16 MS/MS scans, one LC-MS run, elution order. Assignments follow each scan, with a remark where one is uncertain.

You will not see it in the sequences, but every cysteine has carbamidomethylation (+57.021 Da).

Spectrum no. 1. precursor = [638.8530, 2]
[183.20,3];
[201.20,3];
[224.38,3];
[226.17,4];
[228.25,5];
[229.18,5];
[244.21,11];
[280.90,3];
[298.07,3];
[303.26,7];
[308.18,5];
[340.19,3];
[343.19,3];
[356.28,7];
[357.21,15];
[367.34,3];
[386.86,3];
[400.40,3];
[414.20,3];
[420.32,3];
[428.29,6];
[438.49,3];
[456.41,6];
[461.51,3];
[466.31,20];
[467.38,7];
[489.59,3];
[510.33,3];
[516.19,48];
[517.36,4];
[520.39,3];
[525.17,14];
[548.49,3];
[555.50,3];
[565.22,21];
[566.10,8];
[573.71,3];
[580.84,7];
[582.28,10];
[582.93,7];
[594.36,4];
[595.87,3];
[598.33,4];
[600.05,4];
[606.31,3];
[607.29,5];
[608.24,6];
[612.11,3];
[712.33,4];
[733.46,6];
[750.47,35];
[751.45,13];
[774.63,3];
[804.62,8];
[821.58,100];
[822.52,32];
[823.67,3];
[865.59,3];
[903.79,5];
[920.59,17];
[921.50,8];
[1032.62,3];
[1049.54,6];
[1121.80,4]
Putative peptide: LNQ[Deamidated]VANAVYKR
Est. probability: 95%
Precursor mass error: -1.6 ppm
Matched peaks: 821.58: y7, 750.47: y6, 822.52: y7 M+1, 565.22: y4, 466.31: y3, 920.59: y8, 357.21: b3, 525.17: y9^2, 751.45: y6 M+1, 582.28: y10^2, 804.62: y7-17, 566.10: y4 M+1, 921.50: y8 M+1, 303.26: y2, 467.38: y3 M+1, 456.41: b4, 1049.54: y9, 733.46: y6-17, 428.29: a4, 228.25: b2, 712.33: b7, 1032.62: y9-17, 340.19: b3-17, 510.33: b5-17

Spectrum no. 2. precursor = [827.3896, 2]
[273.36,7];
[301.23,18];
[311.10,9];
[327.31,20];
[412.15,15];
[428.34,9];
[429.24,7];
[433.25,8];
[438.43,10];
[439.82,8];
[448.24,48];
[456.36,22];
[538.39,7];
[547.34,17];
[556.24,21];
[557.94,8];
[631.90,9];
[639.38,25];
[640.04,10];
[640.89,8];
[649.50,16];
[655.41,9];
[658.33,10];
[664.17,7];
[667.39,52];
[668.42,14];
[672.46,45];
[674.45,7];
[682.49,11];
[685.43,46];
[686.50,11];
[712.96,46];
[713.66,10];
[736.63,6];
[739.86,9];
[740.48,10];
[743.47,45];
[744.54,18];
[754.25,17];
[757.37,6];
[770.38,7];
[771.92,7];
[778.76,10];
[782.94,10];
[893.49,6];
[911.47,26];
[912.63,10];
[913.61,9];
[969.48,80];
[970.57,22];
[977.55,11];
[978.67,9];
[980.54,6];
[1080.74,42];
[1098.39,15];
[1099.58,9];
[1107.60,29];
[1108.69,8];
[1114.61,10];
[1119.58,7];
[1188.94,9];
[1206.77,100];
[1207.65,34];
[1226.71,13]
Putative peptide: GGDPTKEPEPVVHYE
Est. probability: 99%
Precursor mass error: -2.2 ppm
Matched peaks: 1206.77: b12, 969.48: y8, 667.39: b7-18, 448.24: y3, 712.96: y12^2, 685.43: b7, 672.46: b13^2, 743.47: y6, 1207.65: b12 M+1, 1107.60: b11, 911.47: b9, 970.57: y8 M+1, 456.36: b9^2, 556.24: b6, 327.31: b4, 744.54: y6 M+1, 547.34: y4, 668.42: b7-18 M+1, 1226.71: y10, 686.50: b7 M+1, 912.63: b9 M+1, 311.10: y2, 428.34: b5, 1108.69: b11 M+1, 538.39: b6-18, 770.38: y13^2, 980.54: a10, 893.49: b9-18

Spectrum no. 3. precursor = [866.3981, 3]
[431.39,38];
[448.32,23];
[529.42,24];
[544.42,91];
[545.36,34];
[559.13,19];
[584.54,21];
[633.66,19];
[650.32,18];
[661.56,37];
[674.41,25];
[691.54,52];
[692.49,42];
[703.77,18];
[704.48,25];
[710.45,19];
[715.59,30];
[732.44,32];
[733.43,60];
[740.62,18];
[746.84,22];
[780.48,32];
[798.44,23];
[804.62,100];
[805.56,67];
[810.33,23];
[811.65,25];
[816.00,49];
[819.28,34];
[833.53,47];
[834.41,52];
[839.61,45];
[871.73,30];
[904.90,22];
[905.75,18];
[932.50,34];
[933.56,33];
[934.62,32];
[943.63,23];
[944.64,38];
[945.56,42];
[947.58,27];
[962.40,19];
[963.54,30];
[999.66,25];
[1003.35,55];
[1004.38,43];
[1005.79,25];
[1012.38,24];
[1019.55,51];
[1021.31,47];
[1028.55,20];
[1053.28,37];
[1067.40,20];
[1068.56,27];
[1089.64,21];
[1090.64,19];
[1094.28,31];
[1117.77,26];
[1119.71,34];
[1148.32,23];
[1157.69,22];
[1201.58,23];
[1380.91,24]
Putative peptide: EREMVATQQEM[Dioxidation]NDAQLM[Oxidation]LQQR
Est. probability: 85%
Precursor mass error: +1.7 ppm
Matched peaks: 804.62: y6, 544.42: y4, 805.56: y6 M+1, 691.54: y5, 833.53: b14^2, 945.56: b8, 431.39: y3, 545.36: y4 M+1, 932.50: y7, 674.41: y5-17 or b11-18^2, 1148.32: b19^2, 740.62: b12^2

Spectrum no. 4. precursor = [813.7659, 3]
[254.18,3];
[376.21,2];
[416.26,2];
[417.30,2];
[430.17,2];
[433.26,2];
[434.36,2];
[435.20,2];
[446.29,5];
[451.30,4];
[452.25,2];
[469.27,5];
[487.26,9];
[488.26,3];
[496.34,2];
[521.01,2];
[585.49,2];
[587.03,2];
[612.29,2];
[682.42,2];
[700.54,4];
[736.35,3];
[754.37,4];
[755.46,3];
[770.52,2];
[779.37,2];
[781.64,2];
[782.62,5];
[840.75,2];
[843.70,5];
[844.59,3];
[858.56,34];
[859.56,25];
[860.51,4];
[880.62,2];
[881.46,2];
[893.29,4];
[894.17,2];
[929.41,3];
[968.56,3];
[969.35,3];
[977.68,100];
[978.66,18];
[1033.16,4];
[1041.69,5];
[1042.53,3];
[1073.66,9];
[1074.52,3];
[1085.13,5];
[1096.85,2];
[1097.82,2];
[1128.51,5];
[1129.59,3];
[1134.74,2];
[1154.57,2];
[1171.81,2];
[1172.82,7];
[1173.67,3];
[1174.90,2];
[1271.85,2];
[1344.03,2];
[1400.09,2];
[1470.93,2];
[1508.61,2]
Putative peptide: SPSSQPAVSQAGAVVSKPTTLPSSR
Est. probability: 99%
Precursor mass error: -0.3 ppm
Matched peaks: 858.56: y8, 487.26: b5, 1073.66: y10, 1172.82: y11, 469.27: b5-18, 843.70: y17^2, 782.62: b17-18^2, 446.29: y4, 893.29: y18^2, 700.54: y14^2, 754.37: b8, 1173.67: y11 M+1, 488.26: b5 M+1, 1074.52: y10 M+1, 254.18: b3-18, 587.03: y11^2, 1271.85: y12, 1470.93: y15

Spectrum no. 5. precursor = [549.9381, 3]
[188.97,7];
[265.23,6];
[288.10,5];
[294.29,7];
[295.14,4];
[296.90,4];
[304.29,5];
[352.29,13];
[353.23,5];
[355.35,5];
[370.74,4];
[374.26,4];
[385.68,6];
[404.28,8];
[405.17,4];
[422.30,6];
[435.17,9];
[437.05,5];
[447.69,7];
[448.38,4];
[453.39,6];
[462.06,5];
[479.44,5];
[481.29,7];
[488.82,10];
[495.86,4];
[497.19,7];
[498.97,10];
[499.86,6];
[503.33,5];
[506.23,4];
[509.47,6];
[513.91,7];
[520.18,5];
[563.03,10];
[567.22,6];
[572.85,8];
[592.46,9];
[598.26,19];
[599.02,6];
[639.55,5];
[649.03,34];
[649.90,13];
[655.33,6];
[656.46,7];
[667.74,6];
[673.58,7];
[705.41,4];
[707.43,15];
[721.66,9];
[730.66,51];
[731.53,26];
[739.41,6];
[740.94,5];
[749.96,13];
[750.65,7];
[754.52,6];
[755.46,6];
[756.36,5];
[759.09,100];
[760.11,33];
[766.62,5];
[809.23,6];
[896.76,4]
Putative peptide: MGYTAAGTSTN[Deamidated]GIKFK
Est. probability: 95%
Precursor mass error: -3.0 ppm
Matched peaks: 759.09: y15^2, 730.66: y14^2, 649.03: y13^2, 598.26: y12^2, 707.43: y6, 749.96: y15-18^2, 352.29: b3, 498.97: y9^2, 563.03: y11^2, 592.46: y5, 721.66: y14-18^2, 435.17: b4-18, 404.28: y3-18, 294.29: y2, 453.39: b4, 422.30: y3, 448.38: y8^2

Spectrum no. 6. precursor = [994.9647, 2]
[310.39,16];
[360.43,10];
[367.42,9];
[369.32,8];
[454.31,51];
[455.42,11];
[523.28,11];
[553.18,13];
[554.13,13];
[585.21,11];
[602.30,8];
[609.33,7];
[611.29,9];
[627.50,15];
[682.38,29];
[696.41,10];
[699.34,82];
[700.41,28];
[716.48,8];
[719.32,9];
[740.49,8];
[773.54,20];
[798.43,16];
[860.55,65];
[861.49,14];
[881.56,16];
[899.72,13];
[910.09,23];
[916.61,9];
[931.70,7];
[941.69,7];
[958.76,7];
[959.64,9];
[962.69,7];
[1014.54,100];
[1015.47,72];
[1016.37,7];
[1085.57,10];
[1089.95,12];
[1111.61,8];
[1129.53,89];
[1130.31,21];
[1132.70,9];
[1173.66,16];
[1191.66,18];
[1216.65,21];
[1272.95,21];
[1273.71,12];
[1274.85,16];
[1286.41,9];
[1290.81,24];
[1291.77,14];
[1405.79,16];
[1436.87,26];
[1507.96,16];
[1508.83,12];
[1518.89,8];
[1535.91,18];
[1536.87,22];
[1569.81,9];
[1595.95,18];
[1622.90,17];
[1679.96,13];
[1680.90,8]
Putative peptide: GIAGREDVTDN[Deamidated]SGYVSGYK
Est. probability: 99%
Precursor mass error: +1.3 ppm
Matched peaks: 1014.54: b10, 1129.53: b11, 699.34: b7, 1015.47: b10 M+1, 860.55: y8, 454.31: y4, 682.38: b7-17, 700.41: b7 M+1, 1436.87: b14, 1290.81: y12, 910.09: y17^2, 1216.65: b12, 773.54: y7, 1191.66: y11, 1535.91: b15, 1622.90: b16, 1173.66: y11-18, 1405.79: y13, 881.56: b9-18, 310.39: y2, 798.43: b8, 861.49: y8 M+1, 1291.77: y12 M+1, 1679.96: b17, 899.72: b9, 367.42: y3, 1111.61: b11-18, 1680.90: b17 M+1, 716.48: y6, 1518.89: b15-17

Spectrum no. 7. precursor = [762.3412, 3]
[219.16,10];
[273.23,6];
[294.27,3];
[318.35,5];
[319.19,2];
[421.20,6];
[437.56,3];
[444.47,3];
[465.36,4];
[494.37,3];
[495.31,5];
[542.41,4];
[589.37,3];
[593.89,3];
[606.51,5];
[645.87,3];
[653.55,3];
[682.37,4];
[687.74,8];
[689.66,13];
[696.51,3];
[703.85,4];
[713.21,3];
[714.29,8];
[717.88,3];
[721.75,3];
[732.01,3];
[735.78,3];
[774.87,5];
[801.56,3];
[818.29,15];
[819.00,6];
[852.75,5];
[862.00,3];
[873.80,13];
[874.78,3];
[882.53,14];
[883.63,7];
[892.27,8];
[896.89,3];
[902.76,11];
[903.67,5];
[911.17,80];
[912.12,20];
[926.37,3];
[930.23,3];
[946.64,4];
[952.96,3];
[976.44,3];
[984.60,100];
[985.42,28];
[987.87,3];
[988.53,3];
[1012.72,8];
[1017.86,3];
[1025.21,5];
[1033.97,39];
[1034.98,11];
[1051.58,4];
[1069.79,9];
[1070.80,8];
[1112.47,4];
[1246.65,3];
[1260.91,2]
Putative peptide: FAVFGESSSSGTEM[Oxidation]N[Deamidated]NKNFSK
Est. probability: 55%
Not ruled out: FAVFGESSSSGTEM[Oxidation]NN[Deamidated]KNFSK - 25%; FAVFGESSSSGTEM[Oxidation]NNKN[Deamidated]FSK - 5%
Too few site-determining ions to place the modification firmly.
Matched peaks (first sequence): 984.60: y18^2, 911.17: y17^2, 1033.97: y19^2, 818.29: y15^2, 882.53: y16^2, 689.66: y19^3, 873.80: y16-18^2 or y16-17^2, 902.76: y17-17^2, 219.16: b2, 1069.79: y20^2 or b20^2, 318.35: b3, 495.31: y4, 465.36: b4, 952.96: b18^2

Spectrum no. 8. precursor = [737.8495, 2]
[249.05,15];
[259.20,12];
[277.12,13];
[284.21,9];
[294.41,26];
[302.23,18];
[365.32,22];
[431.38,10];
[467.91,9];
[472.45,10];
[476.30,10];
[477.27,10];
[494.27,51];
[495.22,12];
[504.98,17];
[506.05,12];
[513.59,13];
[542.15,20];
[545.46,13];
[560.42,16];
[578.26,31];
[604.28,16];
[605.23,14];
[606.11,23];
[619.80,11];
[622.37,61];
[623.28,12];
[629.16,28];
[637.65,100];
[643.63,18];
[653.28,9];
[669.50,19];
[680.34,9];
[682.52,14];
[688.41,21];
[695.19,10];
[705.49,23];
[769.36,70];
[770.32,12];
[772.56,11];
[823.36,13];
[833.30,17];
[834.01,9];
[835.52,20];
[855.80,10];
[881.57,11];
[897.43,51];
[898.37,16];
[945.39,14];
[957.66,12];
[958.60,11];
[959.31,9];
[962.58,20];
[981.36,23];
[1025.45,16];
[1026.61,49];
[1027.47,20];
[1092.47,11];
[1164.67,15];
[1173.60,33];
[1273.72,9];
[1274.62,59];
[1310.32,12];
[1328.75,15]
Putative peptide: TVTFQ[Deamidated]QFQEAM[Oxidation]K
Est. probability: 80%
Not ruled out: TVTFQQFQ[Deamidated]EAM[Oxidation]K - 10%; TVTFQQ[Deamidated]FQEAM[Oxidation]K - 5%
Too few site-determining ions to place the modification firmly.
Matched peaks (first sequence): 637.65: y10^2, 769.36: y6, 622.37: y5, 1274.62: y10, 897.43: y7, 494.27: y4, 1026.61: y8, 1173.60: y9, 578.26: b5, 365.32: y3, 688.41: b6-18, 835.52: b7-18, 1027.47: y8 M+1, 302.23: b3, 898.37: y7 M+1, 604.28: y5-18, 1328.75: b11, 277.12: y2-17, 495.22: y4 M+1, 770.32: y6 M+1, 623.28: y5 M+1, 1092.47: b9-18, 477.27: y4-17, 476.30: y4-18, 284.21: b3-18

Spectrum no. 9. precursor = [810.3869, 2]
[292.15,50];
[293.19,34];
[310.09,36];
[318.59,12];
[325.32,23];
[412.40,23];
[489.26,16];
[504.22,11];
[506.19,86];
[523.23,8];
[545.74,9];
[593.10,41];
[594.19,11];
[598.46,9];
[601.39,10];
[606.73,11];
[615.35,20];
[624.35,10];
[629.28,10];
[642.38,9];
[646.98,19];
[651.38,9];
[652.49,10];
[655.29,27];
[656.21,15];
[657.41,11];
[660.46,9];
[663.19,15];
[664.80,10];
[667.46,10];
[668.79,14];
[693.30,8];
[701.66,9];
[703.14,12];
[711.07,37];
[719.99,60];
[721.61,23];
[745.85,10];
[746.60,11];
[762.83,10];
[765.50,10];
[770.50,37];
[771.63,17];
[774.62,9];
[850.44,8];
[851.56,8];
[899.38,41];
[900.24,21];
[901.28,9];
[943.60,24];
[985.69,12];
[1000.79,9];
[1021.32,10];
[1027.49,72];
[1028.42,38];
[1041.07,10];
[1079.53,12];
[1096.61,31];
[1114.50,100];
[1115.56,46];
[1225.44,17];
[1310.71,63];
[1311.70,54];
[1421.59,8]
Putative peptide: YLHENLEQSPVQY
Est. probability: 99%
Precursor mass error: -2.2 ppm
Matched peaks: 1114.50: b9, 506.19: y4, 1027.49: b8, 1310.71: b11, 719.99: b12^2 or y12-18^2, 1311.70: b11 M+1, 292.15: y2-18, 1115.56: b9 M+1, 593.10: y5, 899.38: b7, 1028.42: b8 M+1, 770.50: b6, 310.09: y2, 900.24: b7 M+1, 771.63: b6 M+1, 489.26: y4-17, 594.19: y5 M+1, 629.28: a5, 1421.59: b12-17, 850.44: y7

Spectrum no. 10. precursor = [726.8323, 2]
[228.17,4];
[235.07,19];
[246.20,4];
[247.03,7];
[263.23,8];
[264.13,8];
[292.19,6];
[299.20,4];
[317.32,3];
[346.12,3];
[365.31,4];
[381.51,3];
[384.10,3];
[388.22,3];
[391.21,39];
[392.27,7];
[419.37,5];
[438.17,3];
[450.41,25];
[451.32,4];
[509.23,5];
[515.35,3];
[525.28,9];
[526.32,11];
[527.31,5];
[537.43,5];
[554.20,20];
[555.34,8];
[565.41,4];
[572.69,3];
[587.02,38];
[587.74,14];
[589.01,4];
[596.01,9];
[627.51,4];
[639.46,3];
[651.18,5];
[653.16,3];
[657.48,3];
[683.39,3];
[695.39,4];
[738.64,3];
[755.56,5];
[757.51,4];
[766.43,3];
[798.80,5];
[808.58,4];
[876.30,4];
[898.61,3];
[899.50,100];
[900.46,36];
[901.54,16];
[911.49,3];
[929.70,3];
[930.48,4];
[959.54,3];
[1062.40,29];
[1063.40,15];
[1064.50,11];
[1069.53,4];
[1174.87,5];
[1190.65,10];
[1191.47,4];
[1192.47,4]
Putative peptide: YVQYPNYCAFK
Est. probability: 99%
Precursor mass error: -3.0 ppm
Matched peaks: 899.50: y7, 391.21: b3, 900.46: y7 M+1, 1062.40: y8, 450.41: y7^2, 554.20: b4, 235.07: a2, 1063.40: y8 M+1, 526.32: a4, 1190.65: y9, 525.28: y4, 596.01: y9^2, 263.23: b2, 555.34: b4 M+1, 392.27: b3 M+1, 537.43: b4-17, 365.31: y3, 1191.47: y9 M+1, 911.49: b7-17

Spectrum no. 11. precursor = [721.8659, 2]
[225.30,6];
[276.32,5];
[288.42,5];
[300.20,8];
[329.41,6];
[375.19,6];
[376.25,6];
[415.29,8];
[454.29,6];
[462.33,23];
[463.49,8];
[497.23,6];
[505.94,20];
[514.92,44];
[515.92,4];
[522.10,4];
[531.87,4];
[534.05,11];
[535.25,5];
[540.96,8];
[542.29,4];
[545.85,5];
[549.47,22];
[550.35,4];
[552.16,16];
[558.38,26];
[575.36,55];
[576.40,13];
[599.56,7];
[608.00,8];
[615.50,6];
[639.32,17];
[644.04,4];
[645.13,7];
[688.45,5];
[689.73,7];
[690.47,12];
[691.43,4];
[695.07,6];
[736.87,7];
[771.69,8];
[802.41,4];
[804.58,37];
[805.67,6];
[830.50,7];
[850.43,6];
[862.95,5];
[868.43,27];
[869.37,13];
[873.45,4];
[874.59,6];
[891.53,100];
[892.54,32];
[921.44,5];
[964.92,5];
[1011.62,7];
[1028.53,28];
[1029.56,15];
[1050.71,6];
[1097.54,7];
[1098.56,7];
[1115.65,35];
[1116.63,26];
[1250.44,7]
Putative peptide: [Formyl]-SLVSHSNDLSSLR
Est. probability: 90%
Precursor mass error: +0.8 ppm
Matched peaks: 891.53: y8, 575.36: y5, 514.92: y9^2, 804.58: y7, 1115.65: y10, 892.54: y8 M+1, 1028.53: y9, 868.43: b8, 558.38: y5-17 or y10^2, 1116.63: y10 M+1, 462.33: y4, 549.47: y10-18^2, 505.94: y9-18^2, 639.32: b6, 552.16: b5, 1029.56: y9 M+1, 869.37: b8 M+1, 576.40: y5 M+1, 690.47: y6, 415.29: b4, 608.00: y11^2, 300.20: a3, 463.49: y4 M+1, 1097.54: y10-18, 1011.62: y9-17, 805.67: y7 M+1, 375.19: y3, 850.43: b8-18, 873.45: y8-18, 691.43: y6 M+1

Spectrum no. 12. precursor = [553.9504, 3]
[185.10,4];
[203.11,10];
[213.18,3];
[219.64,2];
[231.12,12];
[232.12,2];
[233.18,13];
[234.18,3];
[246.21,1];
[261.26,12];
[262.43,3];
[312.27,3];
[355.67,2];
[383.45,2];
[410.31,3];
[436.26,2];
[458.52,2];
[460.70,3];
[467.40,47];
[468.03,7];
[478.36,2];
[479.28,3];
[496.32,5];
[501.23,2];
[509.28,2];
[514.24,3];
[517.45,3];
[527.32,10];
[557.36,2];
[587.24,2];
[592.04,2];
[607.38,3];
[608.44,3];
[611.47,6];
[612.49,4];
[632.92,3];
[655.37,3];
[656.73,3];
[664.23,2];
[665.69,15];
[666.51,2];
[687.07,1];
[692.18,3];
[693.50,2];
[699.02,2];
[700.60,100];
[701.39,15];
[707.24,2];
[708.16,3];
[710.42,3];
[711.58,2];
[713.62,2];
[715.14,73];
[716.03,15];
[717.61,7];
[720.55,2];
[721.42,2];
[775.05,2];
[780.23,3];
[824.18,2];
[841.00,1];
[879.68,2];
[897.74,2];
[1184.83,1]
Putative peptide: TEVNYTQ[Deamidated]LVDLHAR
Est. probability: 85%
Precursor mass error: +1.8 ppm
Matched peaks: 715.14: y12^2, 665.69: y11^2, 231.12: b2, 527.32: y9^2, 203.11: a2, 611.47: y5, 496.32: y4, 213.18: b2-18, 607.38: b5, 710.42: y6, 780.23: y13^2, 410.31: b7-18^2, 479.28: y4-17, 478.36: y4-18

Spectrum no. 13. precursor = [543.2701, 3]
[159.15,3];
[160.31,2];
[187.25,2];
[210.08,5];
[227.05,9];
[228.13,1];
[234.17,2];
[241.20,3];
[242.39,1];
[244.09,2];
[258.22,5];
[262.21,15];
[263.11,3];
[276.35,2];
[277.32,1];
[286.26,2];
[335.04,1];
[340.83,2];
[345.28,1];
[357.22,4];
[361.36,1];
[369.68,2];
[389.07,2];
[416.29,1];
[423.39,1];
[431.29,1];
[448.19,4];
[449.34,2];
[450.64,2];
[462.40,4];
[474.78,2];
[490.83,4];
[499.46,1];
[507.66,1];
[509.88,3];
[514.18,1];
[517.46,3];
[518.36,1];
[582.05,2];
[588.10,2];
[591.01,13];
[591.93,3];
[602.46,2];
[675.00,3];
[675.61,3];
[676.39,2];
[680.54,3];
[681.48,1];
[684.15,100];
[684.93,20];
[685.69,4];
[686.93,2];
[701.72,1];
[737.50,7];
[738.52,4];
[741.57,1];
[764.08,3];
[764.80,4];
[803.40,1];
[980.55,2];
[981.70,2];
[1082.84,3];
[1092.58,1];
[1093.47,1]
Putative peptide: TCWVTGWGYLKEK
Est. probability: 99%
Precursor mass error: +1.2 ppm
Matched peaks: 684.15: y11^2, 262.21: b2, 591.01: y10^2, 737.50: y6, 258.22: y2-18, 490.83: y8^2, 448.19: b3, 738.52: y6 M+1, 462.40: y7^2, 764.08: y12^2, 675.00: y11-18^2, 159.15: Imm-W, 509.88: y12^3, 680.54: y5, 517.46: y4, 244.09: b2-18, 234.17: a2, 340.83: y5^2, 449.34: b3 M+1, 681.48: y5 M+1

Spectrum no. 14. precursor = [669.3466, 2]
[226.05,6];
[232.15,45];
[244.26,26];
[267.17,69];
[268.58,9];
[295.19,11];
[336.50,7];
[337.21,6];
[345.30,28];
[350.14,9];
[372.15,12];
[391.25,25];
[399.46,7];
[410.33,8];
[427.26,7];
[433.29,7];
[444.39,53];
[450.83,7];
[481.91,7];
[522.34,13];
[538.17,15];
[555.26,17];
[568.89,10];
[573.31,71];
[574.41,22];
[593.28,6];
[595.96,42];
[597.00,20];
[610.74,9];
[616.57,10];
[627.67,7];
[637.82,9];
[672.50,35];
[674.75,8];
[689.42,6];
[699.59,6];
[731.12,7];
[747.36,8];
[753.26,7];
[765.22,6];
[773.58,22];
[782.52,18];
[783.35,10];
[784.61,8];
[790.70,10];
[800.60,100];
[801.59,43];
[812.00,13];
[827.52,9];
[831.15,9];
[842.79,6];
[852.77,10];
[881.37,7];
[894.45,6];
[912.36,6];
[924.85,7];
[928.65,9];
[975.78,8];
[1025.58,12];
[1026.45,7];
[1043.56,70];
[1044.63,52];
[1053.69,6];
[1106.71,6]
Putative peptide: FFN[Deamidated]QQVEVLGR
Est. probability: 85%
Not ruled out: FFNQ[Deamidated]QVEVLGR - 10%
Too few site-determining ions to place the modification firmly.
Precursor mass error: +0.8 ppm
Matched peaks (first sequence): 800.60: y7, 573.31: y5, 1043.56: y9, 267.17: a2, 444.39: y4, 1044.63: y9 M+1, 232.15: y2, 801.59: y7 M+1, 595.96: y10^2, 672.50: y6, 345.30: y3, 574.41: y5 M+1, 782.52: y7-18, 538.17: b4, 522.34: y9^2, 1025.58: y9-18, 295.19: b2, 783.35: y7-18 M+1, 928.65: y8, 747.36: b6-18, 410.33: b3, 427.26: y4-17, 1026.45: y9-18 M+1, 765.22: b6, 1106.71: b9, 894.45: b7

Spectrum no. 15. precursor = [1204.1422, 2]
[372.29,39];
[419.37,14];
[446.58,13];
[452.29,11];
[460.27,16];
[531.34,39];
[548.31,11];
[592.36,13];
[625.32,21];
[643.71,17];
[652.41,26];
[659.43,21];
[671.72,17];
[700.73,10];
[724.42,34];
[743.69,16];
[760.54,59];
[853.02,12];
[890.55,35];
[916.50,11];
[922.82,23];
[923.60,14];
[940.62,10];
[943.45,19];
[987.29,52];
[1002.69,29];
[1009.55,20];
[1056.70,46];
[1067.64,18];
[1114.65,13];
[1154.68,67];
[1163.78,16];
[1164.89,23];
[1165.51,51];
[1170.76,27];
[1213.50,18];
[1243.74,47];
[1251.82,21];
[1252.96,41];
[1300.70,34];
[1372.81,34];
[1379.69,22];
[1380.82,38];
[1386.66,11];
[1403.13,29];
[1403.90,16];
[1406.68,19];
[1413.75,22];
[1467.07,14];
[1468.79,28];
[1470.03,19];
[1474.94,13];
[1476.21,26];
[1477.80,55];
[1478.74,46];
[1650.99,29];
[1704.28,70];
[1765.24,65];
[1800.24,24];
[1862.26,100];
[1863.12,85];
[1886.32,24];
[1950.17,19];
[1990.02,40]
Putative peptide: TPFISPLLASQ[Deamidated]SM[Oxidation]SIGTQIGTLK
Est. probability: 85%
Precursor mass error: -0.7 ppm
Matched peaks: 1862.26: y18, 1863.12: y18 M+1, 1765.24: y17, 760.54: y7, 1477.80: b14, 1243.74: b12, 1478.74: b14 M+1, 1990.02: b19, 531.34: y5, 1380.82: y13, 1372.81: b13-18, 922.82: y18-18^2 or b9-18, 1164.89: y11, 1251.82: y12, 659.43: y6, 625.32: b6-18, 1009.55: b10-18, 940.62: b9

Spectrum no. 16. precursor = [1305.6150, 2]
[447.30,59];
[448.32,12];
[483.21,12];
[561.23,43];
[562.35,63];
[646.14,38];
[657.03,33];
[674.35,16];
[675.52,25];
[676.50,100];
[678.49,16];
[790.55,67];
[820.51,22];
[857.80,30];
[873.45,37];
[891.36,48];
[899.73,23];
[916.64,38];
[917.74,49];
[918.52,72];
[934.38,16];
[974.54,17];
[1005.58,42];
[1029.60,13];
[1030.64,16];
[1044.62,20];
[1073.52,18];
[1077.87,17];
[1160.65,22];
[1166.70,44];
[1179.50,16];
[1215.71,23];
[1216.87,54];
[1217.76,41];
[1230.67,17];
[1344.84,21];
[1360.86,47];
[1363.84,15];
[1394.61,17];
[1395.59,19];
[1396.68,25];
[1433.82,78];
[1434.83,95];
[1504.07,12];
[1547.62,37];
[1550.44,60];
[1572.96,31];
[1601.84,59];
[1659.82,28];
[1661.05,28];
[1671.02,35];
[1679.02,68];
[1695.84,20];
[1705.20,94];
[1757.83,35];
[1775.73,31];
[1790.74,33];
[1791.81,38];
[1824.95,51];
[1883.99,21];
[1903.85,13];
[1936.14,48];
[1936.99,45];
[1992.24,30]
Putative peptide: FNAWTAQSN[Deamidated]SASEWLQIDLGSQR
Est. probability: 30%
Not ruled out: FN[Deamidated]AWTAQSNSASEWLQIDLGSQR - 25%; FNAWTAQ[Deamidated]SNSASEWLQIDLGSQR - 15%; FNAWTAQSNSASEWLQIDLGSQ[Deamidated]R - 10%
Too few site-determining ions to place the modification firmly.
Matched peaks (first sequence): 1705.20: y15, 447.30: y4, 1936.14: b17, 1936.99: b17 M+1, 916.64: y8, 675.52: y6, 1215.71: y10, 899.73: y8-17, 1344.84: y11, 1395.59: b13, 674.35: b6-17, 1179.50: b11, 1029.60: y9, 448.32: y4 M+1

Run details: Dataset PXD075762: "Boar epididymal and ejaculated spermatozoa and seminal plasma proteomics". Species of origin: Sus scrofa domesticus. The study characterises the proteomes of boar epididymal spermatozoa, ejaculated spermatozoa and seminal plasma to identify seminal plasma proteins bound to ejaculated sperm. Pooled samples from several boars were separated by SDS-PAGE into 20 gel bands each, and each band was analysed by nanoLC-MS/MS, in technical triplicate for the sperm samples. Enzyme used for proteolysis: trypsin. MS/MS on LTQ Orbitrap Velos, fragmentation by CID. Fragments were measured at unit resolution, so match them within 0.5 m/z.